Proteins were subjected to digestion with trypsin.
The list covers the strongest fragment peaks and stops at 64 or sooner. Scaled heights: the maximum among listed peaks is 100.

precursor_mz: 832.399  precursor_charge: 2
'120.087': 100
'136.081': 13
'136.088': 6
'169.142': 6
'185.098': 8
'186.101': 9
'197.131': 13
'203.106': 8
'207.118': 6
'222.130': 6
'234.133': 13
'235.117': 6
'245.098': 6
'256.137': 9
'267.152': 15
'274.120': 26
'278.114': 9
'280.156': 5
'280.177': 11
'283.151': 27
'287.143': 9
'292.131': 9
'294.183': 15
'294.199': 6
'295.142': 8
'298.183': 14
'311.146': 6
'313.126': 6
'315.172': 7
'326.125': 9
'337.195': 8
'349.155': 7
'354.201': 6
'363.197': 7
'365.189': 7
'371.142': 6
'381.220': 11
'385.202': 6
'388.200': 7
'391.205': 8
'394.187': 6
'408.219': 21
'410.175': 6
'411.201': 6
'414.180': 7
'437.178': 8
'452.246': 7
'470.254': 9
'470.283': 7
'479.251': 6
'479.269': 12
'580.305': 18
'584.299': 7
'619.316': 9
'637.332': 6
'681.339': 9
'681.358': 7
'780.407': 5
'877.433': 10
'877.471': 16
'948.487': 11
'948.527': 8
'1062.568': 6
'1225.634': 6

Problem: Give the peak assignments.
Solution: b3-H2O = 274.120 | b3 = 292.131 | y2 = 294.183 | internal-PVT = 298.183 | internal-YNA = 349.155 | y3-NH3 = 391.205 | y3 = 408.219 | y4 = 479.269 | y5 = 580.305 | internal-PVTTAN = 584.299 | y6 = 681.358 | y7 = 780.407 | y8 = 877.471 | y9 = 948.527 | y10 = 1062.568 | y11 = 1225.634

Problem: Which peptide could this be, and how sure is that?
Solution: GSFFYNAPVTTANFK
Estimated confidence: 99%

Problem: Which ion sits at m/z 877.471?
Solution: The peak at m/z 877.471 is the ion y8, which here means the last 8 residues (PVTTANFK), charge 1+.

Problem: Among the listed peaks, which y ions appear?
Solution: y2, y3, y4, y5, y6, y7, y8, y9, y10 and y11.

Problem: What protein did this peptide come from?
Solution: Outer membrane protein assembly factor BamA (bamA, O25369, Helicobacter pylori), residues 827 to 841.